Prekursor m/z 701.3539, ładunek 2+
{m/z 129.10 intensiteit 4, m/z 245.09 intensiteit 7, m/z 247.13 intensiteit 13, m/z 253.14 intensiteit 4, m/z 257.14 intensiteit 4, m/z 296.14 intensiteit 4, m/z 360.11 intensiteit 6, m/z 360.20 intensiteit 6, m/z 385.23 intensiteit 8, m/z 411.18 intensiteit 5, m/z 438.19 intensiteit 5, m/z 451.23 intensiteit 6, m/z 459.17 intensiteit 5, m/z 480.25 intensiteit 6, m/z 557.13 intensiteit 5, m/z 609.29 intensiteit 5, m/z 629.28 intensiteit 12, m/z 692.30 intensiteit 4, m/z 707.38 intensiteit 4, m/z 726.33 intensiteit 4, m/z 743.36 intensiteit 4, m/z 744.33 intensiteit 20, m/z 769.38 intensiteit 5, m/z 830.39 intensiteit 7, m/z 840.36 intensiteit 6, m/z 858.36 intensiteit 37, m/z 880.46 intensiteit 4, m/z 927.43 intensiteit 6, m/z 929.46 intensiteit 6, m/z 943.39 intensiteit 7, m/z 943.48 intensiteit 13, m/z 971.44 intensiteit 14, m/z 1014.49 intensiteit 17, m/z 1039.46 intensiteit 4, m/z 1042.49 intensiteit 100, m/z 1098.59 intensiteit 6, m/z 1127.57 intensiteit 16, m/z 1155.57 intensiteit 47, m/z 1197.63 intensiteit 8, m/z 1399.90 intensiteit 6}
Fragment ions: 247.13 = y2+ +ID, 385.23 = b3+ +DIR, 629.28 = b5+ +ED, 744.33 = b6+ +D, 858.36 = b7+ +N, 971.44 = b8+ +I, 1042.49 = b9+ +A, 1155.57 = b10+ +I, 726.33 = b6-H2O+, 840.36 = b7-H2O+, 1014.49 = a9+, 1127.57 = a10+, 360.11 = EDD internal
What it could be:
1) DIREDDNIAIID	high
Modified residues: none | Monoisotopic mass: 1400.6783 Da | Matched intensity: 67% | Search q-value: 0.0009 | Protein: Integral membrane protein 2A (ITM2A, O43736) | Position in protein: 116-127 | Order not shown by the fragments: D1-R3, E4-D5, I11-D12

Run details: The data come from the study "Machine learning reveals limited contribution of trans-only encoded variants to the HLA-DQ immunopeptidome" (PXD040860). Source organism: Homo sapiens. Sample details: run type: fraction series; strain: IHW09063; material: HLA-homozygous B lymphoblastoid cells; medium: RPMI with 15% fetal bovine serum and sodium pyruvate; extract: HLA-DQ-bound peptides (SPVL3 antibody affinity eluate); fraction: RP-HPLC fraction 20. There was no protease digestion in this experiment. The instrument was TripleTOF 5600.